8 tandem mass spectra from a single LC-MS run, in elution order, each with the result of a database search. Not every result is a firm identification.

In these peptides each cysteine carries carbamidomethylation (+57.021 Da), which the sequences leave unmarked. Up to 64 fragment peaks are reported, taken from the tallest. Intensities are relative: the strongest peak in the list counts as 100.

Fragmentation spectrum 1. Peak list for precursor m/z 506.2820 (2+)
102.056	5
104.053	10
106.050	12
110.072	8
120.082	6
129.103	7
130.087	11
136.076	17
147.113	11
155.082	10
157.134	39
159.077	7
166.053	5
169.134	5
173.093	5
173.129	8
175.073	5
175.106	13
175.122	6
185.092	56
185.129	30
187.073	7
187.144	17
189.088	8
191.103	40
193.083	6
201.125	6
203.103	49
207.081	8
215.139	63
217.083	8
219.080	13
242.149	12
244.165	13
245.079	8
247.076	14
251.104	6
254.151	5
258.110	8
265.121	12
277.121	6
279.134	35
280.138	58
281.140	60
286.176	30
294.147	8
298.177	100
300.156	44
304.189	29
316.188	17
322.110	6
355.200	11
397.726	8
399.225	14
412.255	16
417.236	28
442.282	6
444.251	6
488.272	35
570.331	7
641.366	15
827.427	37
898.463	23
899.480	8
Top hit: unassigned
Neutral mass: 1010.549 Da

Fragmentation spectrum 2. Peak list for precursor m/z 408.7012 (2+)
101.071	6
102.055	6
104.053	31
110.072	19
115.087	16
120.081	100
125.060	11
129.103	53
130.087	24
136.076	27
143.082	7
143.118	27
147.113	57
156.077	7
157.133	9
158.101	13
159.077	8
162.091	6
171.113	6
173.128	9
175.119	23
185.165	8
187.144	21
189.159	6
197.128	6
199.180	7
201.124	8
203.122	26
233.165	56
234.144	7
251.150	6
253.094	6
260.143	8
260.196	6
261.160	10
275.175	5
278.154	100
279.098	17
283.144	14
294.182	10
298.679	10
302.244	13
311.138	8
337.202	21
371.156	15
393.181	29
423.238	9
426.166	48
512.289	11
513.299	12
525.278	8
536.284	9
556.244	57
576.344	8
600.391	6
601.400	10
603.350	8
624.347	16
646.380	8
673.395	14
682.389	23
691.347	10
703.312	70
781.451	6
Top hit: none found
Neutral mass: 815.388 Da

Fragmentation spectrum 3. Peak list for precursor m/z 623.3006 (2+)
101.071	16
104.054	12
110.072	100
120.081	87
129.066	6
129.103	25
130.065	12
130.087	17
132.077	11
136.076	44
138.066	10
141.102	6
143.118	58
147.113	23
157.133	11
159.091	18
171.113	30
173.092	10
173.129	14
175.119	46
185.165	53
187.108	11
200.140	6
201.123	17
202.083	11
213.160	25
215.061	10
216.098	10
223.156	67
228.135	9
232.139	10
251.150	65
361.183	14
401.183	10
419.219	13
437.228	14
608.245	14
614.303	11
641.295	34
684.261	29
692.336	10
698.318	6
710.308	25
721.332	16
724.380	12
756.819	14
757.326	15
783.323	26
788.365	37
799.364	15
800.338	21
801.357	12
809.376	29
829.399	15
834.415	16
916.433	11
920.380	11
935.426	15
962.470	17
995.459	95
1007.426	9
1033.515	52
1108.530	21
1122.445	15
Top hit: HLWVSFDEGR - high, 90%
Species: Gallus gallus
Neutral mass: 1244.587 Da
Residues the ladder does not order: S5-D7
Explained peaks: imm. H at 110.072 | imm. F at 120.081 | imm. W at 159.091 | y1 at 175.119 | internal VS at 187.108 | a2 at 223.156 | y2 at 232.139 | b2 at 251.150 | y3 at 361.183 | b3-H2O at 419.219 | b3 at 437.228 | precursor-H2O++ at 614.303 | y6 at 710.308 | y7 at 809.376 | y8 at 995.459 | y9 at 1108.530

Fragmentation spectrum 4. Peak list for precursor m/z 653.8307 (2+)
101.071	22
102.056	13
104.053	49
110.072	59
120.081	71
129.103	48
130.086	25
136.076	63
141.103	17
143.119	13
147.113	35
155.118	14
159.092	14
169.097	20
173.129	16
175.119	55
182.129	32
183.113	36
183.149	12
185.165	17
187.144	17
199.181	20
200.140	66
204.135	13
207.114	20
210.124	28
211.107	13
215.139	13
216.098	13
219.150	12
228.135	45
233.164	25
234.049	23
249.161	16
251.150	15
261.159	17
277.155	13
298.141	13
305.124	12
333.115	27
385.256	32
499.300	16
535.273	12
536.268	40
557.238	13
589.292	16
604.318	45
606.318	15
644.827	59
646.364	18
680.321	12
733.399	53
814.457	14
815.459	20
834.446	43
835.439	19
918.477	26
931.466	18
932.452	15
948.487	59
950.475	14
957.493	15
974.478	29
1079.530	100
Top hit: QVMNTSFNPLR - very high, 99%
Neutral mass: 1305.647 Da
Residues the ladder does not order: Q1-V2, P9-L10
Explained peaks: a1 at 101.071 | imm. M at 104.053 | imm. F at 120.081 | y1 at 175.119 | a2 at 200.140 | b2-H2O at 210.124 | b2-NH3 at 211.107 | internal NT at 216.098 | b2 at 228.135 | y3 at 385.256 | y4 at 499.300 | b5-NH3 at 557.238 | precursor-H2O++ at 644.827 | y5 at 646.364 | y6 at 733.399 | y7 at 834.446 | y8-NH3 at 931.466 | y8 at 948.487 | y9 at 1079.530

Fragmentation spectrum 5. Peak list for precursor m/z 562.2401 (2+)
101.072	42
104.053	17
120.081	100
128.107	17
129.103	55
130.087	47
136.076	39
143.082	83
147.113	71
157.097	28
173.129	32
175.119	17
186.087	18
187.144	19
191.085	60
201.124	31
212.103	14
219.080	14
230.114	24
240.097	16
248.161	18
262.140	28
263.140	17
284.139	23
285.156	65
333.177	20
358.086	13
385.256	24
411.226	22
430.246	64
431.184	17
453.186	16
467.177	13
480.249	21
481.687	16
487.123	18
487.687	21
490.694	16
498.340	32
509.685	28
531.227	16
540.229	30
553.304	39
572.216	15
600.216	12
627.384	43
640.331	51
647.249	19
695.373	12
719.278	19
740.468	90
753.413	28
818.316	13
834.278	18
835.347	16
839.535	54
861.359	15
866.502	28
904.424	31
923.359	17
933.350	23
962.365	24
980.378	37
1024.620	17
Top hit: not identified
Neutral mass: 1122.466 Da
Seems to contain ions of: VGQVLELPLR, 2+, precursor 562.35. Ions: b2 at 157.097 | y1 at 175.119 | b3 at 285.156 | y3 at 385.256 | y4 at 498.340 | y5 at 627.384 | y6 at 740.468 | y7 at 839.535 | y9 at 1024.620

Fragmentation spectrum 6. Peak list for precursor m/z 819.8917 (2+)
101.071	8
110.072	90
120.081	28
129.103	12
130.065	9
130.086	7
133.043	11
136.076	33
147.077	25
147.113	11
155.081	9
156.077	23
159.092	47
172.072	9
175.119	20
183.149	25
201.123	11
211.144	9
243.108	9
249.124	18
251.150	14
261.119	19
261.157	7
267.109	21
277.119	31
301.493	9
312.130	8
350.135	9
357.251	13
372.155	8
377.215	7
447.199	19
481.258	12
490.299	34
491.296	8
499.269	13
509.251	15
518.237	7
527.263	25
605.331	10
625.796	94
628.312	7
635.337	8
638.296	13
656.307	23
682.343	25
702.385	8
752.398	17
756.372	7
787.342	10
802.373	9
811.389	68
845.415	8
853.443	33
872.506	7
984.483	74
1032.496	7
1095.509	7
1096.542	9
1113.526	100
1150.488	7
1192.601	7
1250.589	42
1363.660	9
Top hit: not identified
Neutral mass: 1637.769 Da

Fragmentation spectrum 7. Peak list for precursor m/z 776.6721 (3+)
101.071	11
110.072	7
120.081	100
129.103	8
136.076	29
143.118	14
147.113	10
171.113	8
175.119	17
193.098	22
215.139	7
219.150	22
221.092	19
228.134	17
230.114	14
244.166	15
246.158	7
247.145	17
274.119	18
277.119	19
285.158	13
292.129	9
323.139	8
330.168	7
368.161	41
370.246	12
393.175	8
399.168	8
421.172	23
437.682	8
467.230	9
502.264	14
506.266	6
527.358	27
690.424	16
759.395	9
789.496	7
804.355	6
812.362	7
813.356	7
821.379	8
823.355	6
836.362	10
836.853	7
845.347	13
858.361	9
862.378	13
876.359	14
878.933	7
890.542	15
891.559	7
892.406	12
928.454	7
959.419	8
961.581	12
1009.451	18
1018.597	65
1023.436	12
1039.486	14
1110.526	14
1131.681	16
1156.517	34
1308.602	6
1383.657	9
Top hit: no reliable match
Neutral mass: 2326.994 Da
Seems to contain ions of: GIGGIFFDDVDSPSK, 2+, precursor 777.38. Ions: y1 at 147.113 | b2 at 171.113 | b3 at 228.134 | b4 at 285.158 | y8 at 862.378 | y9 at 1009.451 | y10 at 1156.517

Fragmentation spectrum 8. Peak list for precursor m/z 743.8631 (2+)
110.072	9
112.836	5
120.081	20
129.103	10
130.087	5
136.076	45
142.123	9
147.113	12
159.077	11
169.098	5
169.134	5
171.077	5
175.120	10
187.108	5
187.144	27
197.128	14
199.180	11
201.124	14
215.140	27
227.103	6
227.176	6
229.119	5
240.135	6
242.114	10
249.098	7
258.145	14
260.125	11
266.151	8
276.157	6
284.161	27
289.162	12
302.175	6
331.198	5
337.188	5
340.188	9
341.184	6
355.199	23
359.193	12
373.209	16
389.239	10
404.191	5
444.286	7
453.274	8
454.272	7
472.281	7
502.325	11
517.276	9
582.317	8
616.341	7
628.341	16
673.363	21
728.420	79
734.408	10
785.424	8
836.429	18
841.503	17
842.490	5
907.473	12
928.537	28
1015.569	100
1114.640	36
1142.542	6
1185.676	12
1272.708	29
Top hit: unidentified
Neutral mass: 1485.712 Da
Seems to contain ions of: IPGEAFAVGSGSSYAYGVLDGGR, 3+, precursor 744.03. Ions: y1 at 175.120 | y3 at 289.162 | y4 at 404.191 | y5 at 517.276 | y6 at 616.341 | y7 at 673.363 | b8 at 785.424 | y8 at 836.429

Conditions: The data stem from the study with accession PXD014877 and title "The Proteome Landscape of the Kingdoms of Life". The sample: organism: Gallus gallus; fraction: high-pH fraction 7. enzyme=trypsin. Mass spectrometer: Q Exactive. Fragmentation method: HCD.